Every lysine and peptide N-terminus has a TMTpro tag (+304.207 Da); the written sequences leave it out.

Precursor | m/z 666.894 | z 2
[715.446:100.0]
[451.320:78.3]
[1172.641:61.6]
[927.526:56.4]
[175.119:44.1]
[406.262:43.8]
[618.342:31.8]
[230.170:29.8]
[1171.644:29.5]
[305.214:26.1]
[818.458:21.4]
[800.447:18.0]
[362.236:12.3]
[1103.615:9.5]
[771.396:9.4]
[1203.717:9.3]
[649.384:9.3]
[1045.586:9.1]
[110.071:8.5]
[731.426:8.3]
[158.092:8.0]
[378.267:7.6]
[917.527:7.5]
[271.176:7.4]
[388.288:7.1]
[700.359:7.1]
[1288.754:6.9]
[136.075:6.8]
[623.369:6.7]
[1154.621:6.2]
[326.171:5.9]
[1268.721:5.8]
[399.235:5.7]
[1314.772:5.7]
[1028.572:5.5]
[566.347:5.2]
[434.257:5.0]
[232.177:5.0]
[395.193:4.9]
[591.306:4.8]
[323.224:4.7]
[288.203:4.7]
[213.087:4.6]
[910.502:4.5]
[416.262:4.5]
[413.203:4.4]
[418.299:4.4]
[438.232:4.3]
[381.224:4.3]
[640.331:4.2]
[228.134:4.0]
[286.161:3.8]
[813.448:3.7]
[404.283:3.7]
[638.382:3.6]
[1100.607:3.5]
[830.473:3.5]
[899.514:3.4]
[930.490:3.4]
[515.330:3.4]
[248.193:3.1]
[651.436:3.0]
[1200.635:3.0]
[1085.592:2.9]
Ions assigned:
* 715.446 = y6
* 927.526 = y8
* 175.119 = y1
* 406.262 = b1
* 618.342 = b3
* 305.214 = whole tag
* 818.458 = b5
* 800.447 = b5-H2O
* 1045.586 = b7
* 731.426 = b4
* 158.092 = y1-NH3
* 378.267 = a1
* 917.527 = b6
* 271.176 = y2-NH3
* 326.171 = int PDL
* 399.235 = y3-NH3
* 288.203 = y2
* 213.087 = int PD
* 910.502 = y8-NH3
* 416.262 = y3
* 413.203 = int PDLS
* 640.331 = int PDLSVQ
* 228.134 = int VQ
* 813.448 = y7-NH3
* 830.473 = y7
* 899.514 = b6-H2O
* 515.330 = y4
Top candidate: TPDLSVQLR
Confidence: 99%
Not ruled out: nothing close
Monoisotopic mass: 1331.7734 Da
Intensity explained: 53%
Bonds covered: 8 of 8
Species: Mus musculus
Measured neutral mass: 1331.773 Da

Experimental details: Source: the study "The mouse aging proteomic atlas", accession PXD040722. organism=Mus musculus. Tissue pulverised in liquid nitrogen; whole-tissue lysate in Laemmli buffer or low-soluble fraction after SDS/water washes; S-Trap trypsin digestion, TMT16plex labelling, high-pH RP fractionation; nano-LC C18 on Orbitrap Fusion Lumos, positive DDA. Recorded for this sample: strain: C57BL/6J; genotype: wild type; mixed in run: ages 6, 15, 24 and 30 months. Digestion enzyme: trypsin. MS used: Orbitrap Fusion Lumos.